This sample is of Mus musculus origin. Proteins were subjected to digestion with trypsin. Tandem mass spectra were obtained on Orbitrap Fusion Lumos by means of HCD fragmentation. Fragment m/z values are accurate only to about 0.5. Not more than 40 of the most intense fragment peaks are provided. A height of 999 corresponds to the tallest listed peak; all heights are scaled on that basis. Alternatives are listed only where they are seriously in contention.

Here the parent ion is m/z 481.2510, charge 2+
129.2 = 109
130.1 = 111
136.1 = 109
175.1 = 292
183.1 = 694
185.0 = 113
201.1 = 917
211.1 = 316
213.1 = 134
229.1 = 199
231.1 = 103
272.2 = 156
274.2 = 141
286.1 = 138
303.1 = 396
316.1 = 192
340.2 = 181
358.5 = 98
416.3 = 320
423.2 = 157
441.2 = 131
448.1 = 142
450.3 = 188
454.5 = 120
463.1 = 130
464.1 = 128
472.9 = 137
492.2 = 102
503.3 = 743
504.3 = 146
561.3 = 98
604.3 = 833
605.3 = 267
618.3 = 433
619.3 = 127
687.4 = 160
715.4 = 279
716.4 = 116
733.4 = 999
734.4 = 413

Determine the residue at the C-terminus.
That is arginine (R).

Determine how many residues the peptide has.
The peptide is 8 residues long.

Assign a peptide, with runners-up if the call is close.
- EVETSLQR, 0.99

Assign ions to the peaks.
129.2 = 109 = unassigned
130.1 = 111 = unassigned
136.1 = 109 = unassigned
175.1 = 292 = y1
183.1 = 694 = unassigned
185.0 = 113 = unassigned
201.1 = 917 = a2
211.1 = 316 = b2-H2O
213.1 = 134 = unassigned
229.1 = 199 = b2
231.1 = 103 = unassigned
272.2 = 156 = unassigned
274.2 = 141 = unassigned
286.1 = 138 = y2-NH3
303.1 = 396 = y2
316.1 = 192 = unassigned
340.2 = 181 = b3-H2O
358.5 = 98 = unassigned
416.3 = 320 = y3
423.2 = 157 = unassigned
441.2 = 131 = b4-H2O
448.1 = 142 = unassigned
450.3 = 188 = unassigned
454.5 = 120 = unassigned
463.1 = 130 = unassigned
464.1 = 128 = unassigned
472.9 = 137 = unassigned
492.2 = 102 = unassigned
503.3 = 743 = y4
504.3 = 146 = y4 M+1
561.3 = 98 = unassigned
604.3 = 833 = y5
605.3 = 267 = y5 M+1
618.3 = 433 = unassigned
619.3 = 127 = unassigned
687.4 = 160 = unassigned
715.4 = 279 = unassigned
716.4 = 116 = unassigned
733.4 = 999 = y6
734.4 = 413 = y6 M+1

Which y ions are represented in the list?
y1, y2, y3, y4, y5 and y6.